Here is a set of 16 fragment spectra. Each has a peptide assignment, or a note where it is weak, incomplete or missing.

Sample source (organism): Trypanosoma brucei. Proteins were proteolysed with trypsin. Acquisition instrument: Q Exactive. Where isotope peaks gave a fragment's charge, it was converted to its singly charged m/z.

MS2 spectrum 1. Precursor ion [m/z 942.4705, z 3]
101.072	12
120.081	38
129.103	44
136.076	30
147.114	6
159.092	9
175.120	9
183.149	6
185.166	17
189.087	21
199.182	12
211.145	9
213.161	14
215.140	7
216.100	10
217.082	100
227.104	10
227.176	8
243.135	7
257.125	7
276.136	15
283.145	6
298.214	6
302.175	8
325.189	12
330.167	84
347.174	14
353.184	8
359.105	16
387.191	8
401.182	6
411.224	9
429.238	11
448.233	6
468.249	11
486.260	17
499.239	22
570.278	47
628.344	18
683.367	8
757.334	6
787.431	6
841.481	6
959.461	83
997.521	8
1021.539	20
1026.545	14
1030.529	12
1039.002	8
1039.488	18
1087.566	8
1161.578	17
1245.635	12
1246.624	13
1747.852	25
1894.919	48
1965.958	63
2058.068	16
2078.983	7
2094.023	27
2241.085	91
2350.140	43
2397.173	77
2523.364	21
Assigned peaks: 147.114: y(1) | 959.461: y(8) | 1087.566: y(9) | 1245.635: y(11) | 1747.852: y(16) | 1894.919: y(17) | 1965.958: y(18) | 2094.023: y(19) | 2241.085: y(20) | 2397.173: y(22) | 217.082: b(2) | 330.167: b(3) | 429.238: b(4) | 486.260: b(5) | 129.103: y(1)-H2O | 387.191: y(3)-NH3 | 1039.002: y(19)-NH3 2+ | 1161.578: y(21)-H2O 2+ | 411.224: b(4)-H2O | 468.249: b(5)-H2O | 189.087: a(2) | 302.175: a(3) | 185.166: int(LV-CO) | 213.161: int(LV) | 215.140: int(EL-CO) | 216.100: int(NT) | 243.135: int(EL) | 276.136: int(FQ) | 347.174: int(FQA) | 101.072: imm(Q) | 120.081: imm(F) | 159.092: imm(W)
Proposed sequence: SELVGVFQAFGATC(cam)LGTKPGNTWQEK, very strong, 99%
Calculated mass: 2824.3854 Da
Precursor error: +1.5 ppm
Intensity explained: 68%
Protein match: Alkyldihydroxyacetonephosphate synthase (O97157)
Measured neutral mass: 2824.390 Da
Order not shown by the fragments: S1-E2, G11-L15, G16-T17, P19-E25

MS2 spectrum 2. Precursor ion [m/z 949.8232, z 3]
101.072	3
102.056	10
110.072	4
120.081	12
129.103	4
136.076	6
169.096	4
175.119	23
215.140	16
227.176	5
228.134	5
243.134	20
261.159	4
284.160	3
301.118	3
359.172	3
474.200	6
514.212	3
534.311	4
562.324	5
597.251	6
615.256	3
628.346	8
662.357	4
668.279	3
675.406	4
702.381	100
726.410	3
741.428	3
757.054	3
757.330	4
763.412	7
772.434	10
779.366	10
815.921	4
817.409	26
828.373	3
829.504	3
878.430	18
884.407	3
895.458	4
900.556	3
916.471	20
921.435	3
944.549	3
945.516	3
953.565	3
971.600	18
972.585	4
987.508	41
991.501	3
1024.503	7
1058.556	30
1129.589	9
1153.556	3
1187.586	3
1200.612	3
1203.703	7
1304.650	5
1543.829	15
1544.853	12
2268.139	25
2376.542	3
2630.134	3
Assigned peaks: 175.119: y(1) | 702.381: y(6) | 817.409: y(7) | 916.471: y(8) | 987.508: y(9) | 1058.556: y(10) | 1129.589: y(11) | 1200.612: y(12) | 261.159: b(2) | 562.324: b(5) | 675.406: b(6) | 991.501: y(20)-NH3 2+ | 2268.139: y(23)-H2O | 944.549: b(9)-H2O | 215.140: int(TL) | 227.176: int(LL) | 243.134: int(LE) | 514.212: int(PSAEE) | 102.056: imm(E) | 120.081: imm(F)
Proposed sequence: LFSTLLSSLPSAEETAAAAAVDPSTLER, strong, 90%
Calculated mass: 2846.4549 Da
Precursor error: -2.5 ppm
Intensity explained: 61%
Protein match: Dynein heavy chain, putative (30J2.85, Q585U4)
Measured neutral mass: 2846.448 Da
Order not shown by the fragments: L1-F2, S3-L5, S7-A16, P23-E27

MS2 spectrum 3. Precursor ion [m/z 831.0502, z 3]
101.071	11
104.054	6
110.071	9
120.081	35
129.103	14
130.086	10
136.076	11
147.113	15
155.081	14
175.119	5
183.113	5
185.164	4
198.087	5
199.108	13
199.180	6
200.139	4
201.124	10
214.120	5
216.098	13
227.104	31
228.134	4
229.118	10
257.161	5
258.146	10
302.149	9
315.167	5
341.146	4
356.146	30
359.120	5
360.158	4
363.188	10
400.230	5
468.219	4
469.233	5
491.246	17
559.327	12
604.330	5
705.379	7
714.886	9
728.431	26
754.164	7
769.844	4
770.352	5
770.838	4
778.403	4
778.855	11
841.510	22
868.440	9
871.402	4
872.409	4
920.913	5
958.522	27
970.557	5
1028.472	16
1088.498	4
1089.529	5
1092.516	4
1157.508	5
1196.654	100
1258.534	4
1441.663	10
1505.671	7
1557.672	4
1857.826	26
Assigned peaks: 147.113: y(1) | 363.188: y(3) | 491.246: y(5) | 604.330: y(6) | 705.379: y(7) | 868.440: y(8) | 1028.472: y(9) | 1157.508: y(10) | 778.855: y(14) 2+ | 1857.826: y(17) | 214.120: b(2) | 315.167: b(3) | 129.103: y(1)-H2O | 130.086: y(1)-NH3 | 258.146: y(2)-H2O | 769.844: y(14)-H2O 2+ | 920.913: y(17)-NH3 2+ | 198.087: int(GAS-H2O) | 216.098: int(GAS) | 302.149: int(FPG) | 120.081: imm(F) | 136.076: imm(Y) | 770.352: y(14)-H2O 2+ isotope
Proposed sequence: VNTTAFPGFPSNTEC(cam)YTLGASEK, very strong, 99%
Calculated mass: 2490.1373 Da
Precursor error: -3.4 ppm
Intensity explained: 36%
Protein match: RESC1/2 CYTH-like domain-containing protein (Tb07.22O10.680, Q57XL7)
Measured neutral mass: 2490.129 Da
Order not shown by the fragments: V1-N2, T4-F6, P7-F9, P10-T13, G19-A20, S21-E22

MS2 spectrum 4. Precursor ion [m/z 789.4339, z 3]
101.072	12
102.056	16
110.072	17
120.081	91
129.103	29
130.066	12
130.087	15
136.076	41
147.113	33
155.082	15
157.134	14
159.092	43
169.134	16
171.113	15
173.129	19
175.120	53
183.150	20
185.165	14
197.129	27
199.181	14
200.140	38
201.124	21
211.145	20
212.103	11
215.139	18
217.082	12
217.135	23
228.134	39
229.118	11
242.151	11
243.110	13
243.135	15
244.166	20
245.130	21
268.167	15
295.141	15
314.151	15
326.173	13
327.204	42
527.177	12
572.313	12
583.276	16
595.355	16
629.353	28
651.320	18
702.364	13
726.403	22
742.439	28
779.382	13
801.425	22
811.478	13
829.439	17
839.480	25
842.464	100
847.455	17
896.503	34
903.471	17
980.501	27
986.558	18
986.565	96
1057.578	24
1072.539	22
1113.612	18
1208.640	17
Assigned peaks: 147.113: y(1) | 842.464: y(8) | 228.134: b(2) | 327.204: b(3) | 811.478: b(9) | 129.103: y(1)-H2O | 130.087: y(1)-NH3 | 200.140: a(2) | 102.056: imm(E)
Proposed sequence: NLVLAGVGSVVLDDTAPVEAADLK, weak, 60%; else something unlisted, weak, 40%
Measured neutral mass: 2365.280 Da

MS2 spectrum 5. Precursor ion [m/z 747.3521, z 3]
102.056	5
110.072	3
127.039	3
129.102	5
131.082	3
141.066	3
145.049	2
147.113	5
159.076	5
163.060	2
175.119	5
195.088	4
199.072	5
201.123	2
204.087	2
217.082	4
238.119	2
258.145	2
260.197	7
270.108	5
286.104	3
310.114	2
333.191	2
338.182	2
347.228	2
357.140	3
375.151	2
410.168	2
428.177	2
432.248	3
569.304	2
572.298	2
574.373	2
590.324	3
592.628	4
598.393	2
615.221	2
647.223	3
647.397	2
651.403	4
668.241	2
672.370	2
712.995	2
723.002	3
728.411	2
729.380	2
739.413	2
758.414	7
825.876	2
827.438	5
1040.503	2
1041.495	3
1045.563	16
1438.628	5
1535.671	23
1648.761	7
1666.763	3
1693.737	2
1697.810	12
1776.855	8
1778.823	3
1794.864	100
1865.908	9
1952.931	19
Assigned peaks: 147.113: y(1) | 260.197: y(2) | 432.248: y(4) | 569.304: y(5) | 1697.810: y(15) | 1794.864: y(16) | 1865.908: y(17) | 1952.931: y(18) | 1041.495: y(19) 2+ | 159.076: b(2) | 375.151: b(4) | 129.102: y(1)-H2O | 1776.855: y(16)-H2O | 141.066: b(2)-H2O | 270.108: b(3)-H2O | 357.140: b(4)-H2O | 428.177: b(5)-H2O | 131.082: a(2) | 195.088: int(HG) | 199.072: int(SE-H2O) | 201.123: int(SL) | 217.082: int(SE) | 310.114: int(HGD) | 102.056: imm(E) | 110.072: imm(H)
Proposed sequence: ASESAPPSLRDEESSQHGDIK, strong, 90%
Calculated mass: 2239.0353 Da
Precursor error: -0.4 ppm
Intensity explained: 61%
Protein match: Flagellar attachment zone protein 1 conserved domain-containing protein (1F7.250, Q586D0)
Measured neutral mass: 2239.034 Da
Order not shown by the fragments: A1-S2, P7-Q16, G18-D19

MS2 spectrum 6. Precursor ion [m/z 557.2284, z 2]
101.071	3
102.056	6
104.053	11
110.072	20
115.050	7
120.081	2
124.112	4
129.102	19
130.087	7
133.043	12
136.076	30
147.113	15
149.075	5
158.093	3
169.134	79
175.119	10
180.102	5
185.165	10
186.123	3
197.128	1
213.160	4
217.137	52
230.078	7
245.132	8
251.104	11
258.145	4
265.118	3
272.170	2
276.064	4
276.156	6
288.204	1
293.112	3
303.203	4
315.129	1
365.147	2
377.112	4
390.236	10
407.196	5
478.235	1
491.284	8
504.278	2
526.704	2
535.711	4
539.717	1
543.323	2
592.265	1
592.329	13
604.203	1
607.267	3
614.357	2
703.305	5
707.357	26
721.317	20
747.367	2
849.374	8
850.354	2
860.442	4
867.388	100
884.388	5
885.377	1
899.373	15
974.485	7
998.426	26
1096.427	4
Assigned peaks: 147.113: y(1) | 276.156: y(2) | 407.196: y(3) | 478.235: y(4) | 721.317: y(6) | 884.388: y(7) | 115.050: b(2) | 230.078: b(3) | 129.102: y(1)-H2O | 130.087: y(1)-NH3 | 258.145: y(2)-H2O | 703.305: y(6)-H2O | 102.056: imm(E) | 104.053: imm(M) | 136.076: imm(Y)
Proposed sequence: GGDYENAMEK, very strong, 99%
Calculated mass: 1112.4444 Da
Precursor error: -2.0 ppm
Intensity explained: 23%
Protein match: peptidylprolyl isomerase (Tb09.211.1350, Q38E20)
Measured neutral mass: 1112.442 Da
Order not shown by the fragments: E5-N6

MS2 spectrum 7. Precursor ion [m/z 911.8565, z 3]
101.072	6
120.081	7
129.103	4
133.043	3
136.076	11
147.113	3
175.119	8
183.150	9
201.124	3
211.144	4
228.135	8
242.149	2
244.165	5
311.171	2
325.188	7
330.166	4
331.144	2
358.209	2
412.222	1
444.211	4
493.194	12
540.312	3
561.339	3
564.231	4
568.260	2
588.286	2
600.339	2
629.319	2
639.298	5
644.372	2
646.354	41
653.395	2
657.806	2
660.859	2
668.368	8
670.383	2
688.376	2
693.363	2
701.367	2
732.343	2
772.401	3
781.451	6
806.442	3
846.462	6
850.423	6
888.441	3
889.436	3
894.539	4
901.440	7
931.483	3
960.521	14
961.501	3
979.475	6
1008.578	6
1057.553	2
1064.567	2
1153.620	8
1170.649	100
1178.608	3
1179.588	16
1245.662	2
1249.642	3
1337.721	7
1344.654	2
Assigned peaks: 175.119: y(1) | 646.354: y(6) | 846.462: y(8) | 960.521: y(9) | 1170.649: y(11) | 540.312: b(6) | 668.368: b(7) | 781.451: b(8) | 894.539: b(9) | 1008.578: b(10) | 1337.721: b(13) | 358.209: y(3)-NH3 | 629.319: y(6)-NH3 | 1153.620: y(11)-NH3 | 183.150: int(LP-CO) | 201.124: int(SL) | 211.144: int(LP) | 228.135: int(QV) | 242.149: int(QL) | 325.188: int(PLN) | 330.166: int(LTD) | 444.211: int(NLTD) | 101.072: imm(Q)
Proposed sequence: LAAGQVQLLNLTDLLPLNSLPSSSLR, strong, 90%
Calculated mass: 2732.5436 Da
Precursor error: +1.5 ppm
Intensity explained: 63%
Protein match: von Willebrand factor A domain-containing protein 8 (Tb05.26K5.300, Q57ZW5)
Measured neutral mass: 2732.548 Da
Order not shown by the fragments: L1-V6, L11-D13, P16-L17, S19-L20, P21-L25

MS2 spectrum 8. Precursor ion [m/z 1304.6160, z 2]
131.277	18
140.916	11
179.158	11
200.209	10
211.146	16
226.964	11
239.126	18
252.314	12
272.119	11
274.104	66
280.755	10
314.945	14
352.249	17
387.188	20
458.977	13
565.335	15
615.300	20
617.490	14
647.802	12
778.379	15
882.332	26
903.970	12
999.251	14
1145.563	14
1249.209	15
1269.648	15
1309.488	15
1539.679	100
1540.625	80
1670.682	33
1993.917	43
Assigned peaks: 882.332: y(7) | 1539.679: y(12) | 1670.682: y(13) | 1993.917: y(16) | 274.104: b(3) | 387.188: b(4) | 615.300: b(6) | 211.146: int(PL)
Proposed sequence: TGDIVEPLLMPQWFVDC(cam)TEMAR, strong, 90%
Calculated mass: 2607.2172 Da
Precursor error: +0.1 ppm
Intensity explained: 46%
Protein match: Valine--tRNA ligase, mitochondrial (Tb06.26G9.740, Q587B4)
Measured neutral mass: 2607.217 Da
Order not shown by the fragments: T1-D3, V5-E6, P7-L9, P11-V15, D16-R22

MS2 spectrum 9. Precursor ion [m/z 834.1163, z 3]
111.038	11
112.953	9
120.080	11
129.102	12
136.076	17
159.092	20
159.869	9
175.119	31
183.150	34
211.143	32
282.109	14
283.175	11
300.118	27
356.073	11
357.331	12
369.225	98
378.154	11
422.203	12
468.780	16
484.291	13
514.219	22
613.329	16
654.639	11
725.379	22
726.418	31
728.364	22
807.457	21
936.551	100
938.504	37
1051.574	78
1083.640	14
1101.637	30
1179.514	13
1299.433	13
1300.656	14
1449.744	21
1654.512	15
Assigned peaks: 484.291: y(4) | 613.329: y(5) | 726.418: y(6) | 936.551: y(8) | 468.780: y(8) 2+ | 725.379: y(13) 2+ | 211.143: b(2) | 807.457: b(8) | 938.504: b(9) | 1051.574: b(10) | 1449.744: b(14) | 129.102: y(1)-H2O | 183.150: a(2) | 282.109: int(PSD-H2O) | 300.118: int(PSD)
Proposed sequence: IPIPLSGEMLPSDVDPLLEHLSK, strong, 90%
Calculated mass: 2499.3295 Da
Precursor error: -1.0 ppm
Intensity explained: 53%
Protein match: Inositol hexakisphosphate (Tb08.28L1.520, Q57YX2)
Measured neutral mass: 2499.327 Da
Order not shown by the fragments: I1-P2, I3-E8, P11-V14, P16-L17, H20-K23

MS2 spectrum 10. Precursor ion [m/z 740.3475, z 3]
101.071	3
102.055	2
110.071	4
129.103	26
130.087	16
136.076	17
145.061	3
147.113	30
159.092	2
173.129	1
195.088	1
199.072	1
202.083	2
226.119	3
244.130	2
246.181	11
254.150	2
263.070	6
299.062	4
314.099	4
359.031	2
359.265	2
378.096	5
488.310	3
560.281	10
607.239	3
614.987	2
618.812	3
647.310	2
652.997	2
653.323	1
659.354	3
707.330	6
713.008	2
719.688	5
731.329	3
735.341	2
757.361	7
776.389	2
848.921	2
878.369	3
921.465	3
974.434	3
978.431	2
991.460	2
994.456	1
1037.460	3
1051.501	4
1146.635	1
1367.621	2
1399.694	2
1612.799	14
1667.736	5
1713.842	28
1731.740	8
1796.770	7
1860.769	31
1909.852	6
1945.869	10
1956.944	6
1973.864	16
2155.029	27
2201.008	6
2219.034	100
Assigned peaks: 147.113: y(1) | 246.181: y(2) | 359.265: y(3) | 488.310: y(4) | 618.812: y(10) 2+ | 1399.694: y(11) | 757.361: y(12) 2+ | 1612.799: y(13) | 1713.842: y(14) | 921.465: y(15) 2+ | 1956.944: y(16) | 652.997: y(16) 3+ | 263.070: b(2) | 378.096: b(3) | 607.239: b(5) | 1731.740: b(14) | 1860.769: b(15) | 1973.864: b(16) | 129.103: y(1)-H2O | 130.087: y(1)-NH3 | 848.921: y(14)-NH3 2+ | 199.072: b(2)-CH4SO | 314.099: b(3)-CH4SO | 1667.736: b(14)-CH4SO | 1796.770: b(15)-CH4SO | 1909.852: b(16)-CH4SO | 978.431: b(16)-H2O 2+ | 1945.869: a(16) | 2219.034: p | 244.130: int(DK) | 101.071: imm(Q) | 102.055: imm(E) | 136.076: imm(Y)
Proposed sequence: M(ox)DDKTVNYGQERYDEIVK, very strong, 99%
Calculated mass: 2218.0212 Da
Precursor error: -0.2 ppm
Intensity explained: 77%
Measured neutral mass: 2218.021 Da
Order not shown by the fragments: M1-D2, G9-D14

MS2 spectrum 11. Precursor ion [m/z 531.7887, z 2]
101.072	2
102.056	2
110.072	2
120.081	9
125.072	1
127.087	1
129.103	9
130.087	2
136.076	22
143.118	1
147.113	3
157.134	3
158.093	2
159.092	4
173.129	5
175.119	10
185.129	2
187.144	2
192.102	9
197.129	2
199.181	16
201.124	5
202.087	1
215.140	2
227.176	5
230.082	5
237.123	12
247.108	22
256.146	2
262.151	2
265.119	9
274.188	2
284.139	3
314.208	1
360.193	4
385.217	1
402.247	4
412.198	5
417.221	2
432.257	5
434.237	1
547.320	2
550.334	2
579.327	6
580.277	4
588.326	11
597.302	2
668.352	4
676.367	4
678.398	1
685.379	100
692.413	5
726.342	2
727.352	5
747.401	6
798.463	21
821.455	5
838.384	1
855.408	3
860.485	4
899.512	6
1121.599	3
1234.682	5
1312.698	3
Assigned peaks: 175.119: y(1) | 274.188: y(2) | 402.247: y(3) | 588.326: y(4) | 685.379: y(5) | 798.463: y(6) | 899.512: y(7) | 265.119: b(2) | 158.093: y(1)-NH3 | 385.217: y(3)-NH3 | 668.352: y(5)-NH3 | 247.108: b(2)-H2O | 360.193: b(3)-H2O | 237.123: a(2) | 187.144: int(TL-CO) | 197.129: int(TL-H2O) | 215.140: int(TL) | 256.146: int(PW-CO) | 284.139: int(PW) | 412.198: int(PWQ) | 101.072: imm(Q) | 136.076: imm(Y) | 159.092: imm(W)
Proposed sequence: YTLPWQVR, very strong, 99%
Calculated mass: 1061.5658 Da
Precursor error: -2.8 ppm
Intensity explained: 62%
Protein match: Immunodominant antigen, putative (Tb07.5F10.700, Q57UM8)
Measured neutral mass: 1061.563 Da
Order not shown by the fragments: none

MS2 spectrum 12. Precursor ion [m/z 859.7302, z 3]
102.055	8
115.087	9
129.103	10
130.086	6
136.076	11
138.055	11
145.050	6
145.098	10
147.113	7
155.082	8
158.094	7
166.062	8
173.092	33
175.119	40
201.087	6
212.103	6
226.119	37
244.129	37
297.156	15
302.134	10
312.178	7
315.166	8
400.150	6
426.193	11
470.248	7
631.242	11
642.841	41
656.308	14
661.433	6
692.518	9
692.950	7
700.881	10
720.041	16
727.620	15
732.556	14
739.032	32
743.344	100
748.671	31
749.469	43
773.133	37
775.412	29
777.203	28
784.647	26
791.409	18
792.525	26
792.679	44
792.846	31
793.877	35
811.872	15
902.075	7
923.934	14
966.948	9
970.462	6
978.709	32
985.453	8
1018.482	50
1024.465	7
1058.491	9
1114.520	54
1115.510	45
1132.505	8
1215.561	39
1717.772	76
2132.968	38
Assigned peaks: 175.119: y(1) | 312.178: y(2) | 470.248: y(4) | 656.308: y(6) | 743.344: y(7) | 970.462: y(9) | 1114.520: y(11) | 1215.561: y(12) | 966.948: y(20) 2+ | 244.129: b(3) | 315.166: b(4) | 158.094: y(1)-NH3 | 1058.491: y(22)-H2O 2+ | 226.119: b(3)-H2O | 297.156: b(4)-H2O | 426.193: b(5)-H2O | 115.087: a(2) | 302.134: int(TAE) | 102.055: imm(E)
Proposed sequence: AATAESNSTGGSTNLTGSNISGEGTHR, strong, 90%
Calculated mass: 2576.1699 Da
Precursor error: -0.4 ppm
Intensity explained: 31%
Protein match: Kinesin motor domain-containing protein (Tb06.4M18.1120, Q584Q4)
Measured neutral mass: 2576.169 Da
Order not shown by the fragments: A1-T3, E5-N7, S8-L15, G17-S18, N19-I20, G22-E23, G24-T25

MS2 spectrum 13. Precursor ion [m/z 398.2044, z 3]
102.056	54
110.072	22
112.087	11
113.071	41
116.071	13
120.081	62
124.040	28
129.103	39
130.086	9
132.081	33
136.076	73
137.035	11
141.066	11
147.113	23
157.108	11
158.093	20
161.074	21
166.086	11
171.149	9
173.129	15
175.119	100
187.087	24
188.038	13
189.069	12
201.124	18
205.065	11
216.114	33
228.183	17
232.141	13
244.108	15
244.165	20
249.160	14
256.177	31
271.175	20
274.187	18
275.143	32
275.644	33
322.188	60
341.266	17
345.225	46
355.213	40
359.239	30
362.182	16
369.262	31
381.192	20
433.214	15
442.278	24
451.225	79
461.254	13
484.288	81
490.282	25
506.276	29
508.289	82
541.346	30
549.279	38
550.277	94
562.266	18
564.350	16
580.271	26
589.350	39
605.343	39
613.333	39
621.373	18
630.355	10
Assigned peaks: 175.119: y(1) | 322.188: y(2) | 451.225: y(3) | 580.271: y(4) | 256.177: b(2) | 369.262: b(3) | 484.288: b(4) | 613.333: b(5) | 157.108: y(1)-H2O | 158.093: y(1)-NH3 | 433.214: y(3)-H2O | 562.266: y(4)-H2O | 120.081: b(2)-NH3 2+ | 228.183: a(2) | 341.266: a(3) | 102.056: imm(E) | 112.087: imm(R-NH3)
Proposed sequence: RVLDEEEFR, very strong, 99%
Calculated mass: 1191.5884 Da
Precursor error: +2.5 ppm
Intensity explained: 35%
Protein match: Mu-adaptin 1, putative (Tb07.13M20.120, Q57YC8)
Measured neutral mass: 1191.591 Da
Order not shown by the fragments: R1-V2

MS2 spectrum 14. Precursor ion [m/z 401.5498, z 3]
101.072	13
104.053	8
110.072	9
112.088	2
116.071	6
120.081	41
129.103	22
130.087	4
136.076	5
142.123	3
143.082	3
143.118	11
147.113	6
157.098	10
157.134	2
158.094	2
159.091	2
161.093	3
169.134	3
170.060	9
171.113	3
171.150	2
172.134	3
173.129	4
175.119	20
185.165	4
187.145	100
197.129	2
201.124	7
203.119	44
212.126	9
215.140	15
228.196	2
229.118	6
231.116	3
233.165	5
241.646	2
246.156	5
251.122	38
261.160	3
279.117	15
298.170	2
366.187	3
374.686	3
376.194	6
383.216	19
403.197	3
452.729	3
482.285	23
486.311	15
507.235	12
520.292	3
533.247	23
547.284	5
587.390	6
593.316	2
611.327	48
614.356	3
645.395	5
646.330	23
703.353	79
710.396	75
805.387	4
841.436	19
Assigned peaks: 175.119: y(1) | 246.156: y(2) | 383.216: y(3) | 482.285: y(4) | 241.646: y(4) 2+ | 611.327: y(5) | 710.396: y(6) | 841.436: y(7) | 215.140: b(2) | 158.094: y(1)-NH3 | 366.187: y(3)-NH3 | 593.316: y(5)-H2O | 197.129: b(2)-H2O | 703.353: b(6)-H2O | 187.145: a(2) | 201.124: int(VE-CO) | 229.118: int(VE) | 231.116: int(MV) | 233.165: int(LF-CO) | 251.122: int(FM-CO) | 261.160: int(LF) | 279.117: int(FM) | 104.053: imm(M) | 110.072: imm(H) | 112.088: imm(R-NH3) | 120.081: imm(F)
Proposed sequence: TLFMVEVHAR, very strong, 99%
Calculated mass: 1201.6278 Da
Precursor error: -0.2 ppm
Intensity explained: 66%
Protein match: Signal recognition particle subunit SRP68 (Tb04.29M18.150, D6XFC1)
Measured neutral mass: 1201.628 Da
Order not shown by the fragments: T1-L2

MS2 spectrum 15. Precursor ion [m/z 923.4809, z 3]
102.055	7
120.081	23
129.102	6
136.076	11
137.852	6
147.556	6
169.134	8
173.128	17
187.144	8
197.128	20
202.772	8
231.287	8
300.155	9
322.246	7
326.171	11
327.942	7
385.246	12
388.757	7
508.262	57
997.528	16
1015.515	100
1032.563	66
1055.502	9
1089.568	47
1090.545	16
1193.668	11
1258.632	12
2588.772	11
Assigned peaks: 1015.515: y(12) | 508.262: y(12) 2+ | 300.155: b(3) | 129.102: y(1)-H2O | 102.055: a(1)
Proposed sequence: ELGLPEGSGPILTTIM(ox)GAPGAAGANSGVSK, weak, 60%; else something unlisted, weak, 40%
Measured neutral mass: 2767.421 Da

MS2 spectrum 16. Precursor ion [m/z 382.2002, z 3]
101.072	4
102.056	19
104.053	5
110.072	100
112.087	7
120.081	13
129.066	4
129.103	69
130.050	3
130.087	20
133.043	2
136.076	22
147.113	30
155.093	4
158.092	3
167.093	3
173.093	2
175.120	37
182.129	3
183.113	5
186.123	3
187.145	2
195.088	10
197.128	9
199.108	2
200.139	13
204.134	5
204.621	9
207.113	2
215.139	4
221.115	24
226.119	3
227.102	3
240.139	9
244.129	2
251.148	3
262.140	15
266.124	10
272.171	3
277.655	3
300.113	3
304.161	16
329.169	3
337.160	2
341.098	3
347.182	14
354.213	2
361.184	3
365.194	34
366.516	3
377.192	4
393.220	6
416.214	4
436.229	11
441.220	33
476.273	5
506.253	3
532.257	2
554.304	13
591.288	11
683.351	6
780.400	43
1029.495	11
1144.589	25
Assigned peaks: 175.120: y(1) | 304.161: y(2) | 441.220: y(3) | 221.115: y(3) 2+ | 554.304: y(4) | 277.655: y(4) 2+ | 683.351: y(5) | 780.400: y(6) | 266.124: b(2) | 365.194: b(3) | 591.288: b(5) | 158.092: y(1)-NH3 | 347.182: b(3)-H2O | 1144.589: p | 197.128: int(VP) | 199.108: int(PE-CO) | 227.102: int(PE) | 251.148: int(LH) | 101.072: imm(Q) | 102.056: imm(E) | 110.072: imm(H) | 112.087: imm(R-NH3)
Proposed sequence: HQVPELHER, very strong, 99%
Calculated mass: 1143.5785 Da
Precursor error: +0.2 ppm
Intensity explained: 56%
Protein match: BTB domain-containing protein (Tb09.160.0600, Q38FX9)
Measured neutral mass: 1143.579 Da
Order not shown by the fragments: H1-Q2